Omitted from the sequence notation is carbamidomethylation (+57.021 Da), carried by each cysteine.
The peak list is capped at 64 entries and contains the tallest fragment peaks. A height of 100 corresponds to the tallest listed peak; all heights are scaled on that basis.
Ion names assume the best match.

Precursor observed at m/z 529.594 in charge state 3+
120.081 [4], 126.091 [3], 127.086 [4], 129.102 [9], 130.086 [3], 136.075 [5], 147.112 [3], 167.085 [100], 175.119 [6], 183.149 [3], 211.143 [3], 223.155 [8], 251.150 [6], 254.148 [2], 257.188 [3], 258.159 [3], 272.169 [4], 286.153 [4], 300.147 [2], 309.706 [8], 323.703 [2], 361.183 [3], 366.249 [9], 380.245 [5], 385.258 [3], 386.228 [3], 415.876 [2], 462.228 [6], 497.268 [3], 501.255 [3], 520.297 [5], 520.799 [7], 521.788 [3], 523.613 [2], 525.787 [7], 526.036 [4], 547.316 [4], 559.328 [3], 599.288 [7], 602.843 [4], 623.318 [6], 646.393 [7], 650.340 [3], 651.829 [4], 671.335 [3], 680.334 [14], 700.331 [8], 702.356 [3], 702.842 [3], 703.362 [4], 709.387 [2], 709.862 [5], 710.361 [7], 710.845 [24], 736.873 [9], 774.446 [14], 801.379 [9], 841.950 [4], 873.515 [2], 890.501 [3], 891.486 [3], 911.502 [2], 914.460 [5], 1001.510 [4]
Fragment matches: y1 +R (175.119) | y3 +GE (361.183) | y4 +T (462.228) | y5 +H (599.288) | y5++ (300.147) | y2-H2O (286.153)
Sequence: SGLHIHQQSHTGER
Match confidence: 25%
Next best: NIIISQMNSFLCF, probability 20%
Precursor neutral mass: 1585.760 Da

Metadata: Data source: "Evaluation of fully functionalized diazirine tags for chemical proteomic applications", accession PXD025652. The origin of the sample is Homo sapiens. Cleaved with trypsin. The measurements used Orbitrap Fusion Lumos as the mass spectrometer and HCD for fragmentation.